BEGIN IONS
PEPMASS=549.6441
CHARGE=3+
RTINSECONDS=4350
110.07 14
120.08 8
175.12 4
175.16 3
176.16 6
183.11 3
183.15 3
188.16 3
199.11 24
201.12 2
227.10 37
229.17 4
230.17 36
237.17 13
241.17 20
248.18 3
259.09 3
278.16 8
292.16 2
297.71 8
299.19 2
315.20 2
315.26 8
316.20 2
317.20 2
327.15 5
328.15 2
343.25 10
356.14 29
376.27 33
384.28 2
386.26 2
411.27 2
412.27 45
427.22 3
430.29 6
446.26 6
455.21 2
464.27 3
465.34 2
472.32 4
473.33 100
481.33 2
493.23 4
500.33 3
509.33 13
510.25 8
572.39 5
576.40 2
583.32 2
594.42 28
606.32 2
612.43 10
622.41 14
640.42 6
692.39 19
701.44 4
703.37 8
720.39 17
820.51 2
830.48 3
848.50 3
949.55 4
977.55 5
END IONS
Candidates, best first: {"(+229.16)-LS(+79.97)PIPEEVPK(+229.16)": "99%"}
Modifications: a TMT 6/10/11-plex tag on the N-terminus, phosphorylation on S2 and a TMT 6/10/11-plex tag on K10; Formula: C67[13C]8H126N13[15N]2O23P; Precursor error: +0.4 ppm; Matched intensity: 68%; Bond coverage: 8 of 9; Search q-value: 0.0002; From protein: Remodeling and spacing factor 1 (RSF1, Q96T23); Location: 603-612; Protein's organism: Homo sapiens; Precursor neutral mass: 1645.910 Da; Order not shown by the fragments: P3-I4
Peaks accounted for: 376.27 y1 | 473.33 y2 | 237.17 y2 2+ | 572.39 y3 | 701.44 y4 | 830.48 y5 | 464.27 y6 2+ | 343.25 b1 | 510.25 b2 | 720.39 b4 | 412.27 b2-H3PO4 | 509.33 b3-H3PO4 | 622.41 b4-H3PO4 | 848.50 b6-H3PO4 | 977.55 b7-H3PO4 | 315.26 a1 | 692.39 a4 | 199.11 int PE-CO | 227.10 int PE | 259.09 int EE | 356.14 int PEE | 455.21 int PEEV | 230.17 intact tag

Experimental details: Species of origin: Homo sapiens. Tryptic phosphopeptides enriched by Fe(III)-IMAC, TMT 10-plex labeled, mixed, high pH C18 fractionated; nano LC-MS/MS on Q Exactive, MS2-based TMT quantitation. Sample conditions: material: biliary tract cancer cells; strain: KKU-213; time: 30 min; extract: Fe(III)-IMAC phosphopeptide enrichment. Digestion enzyme: trypsin. MS instrument: Q Exactive.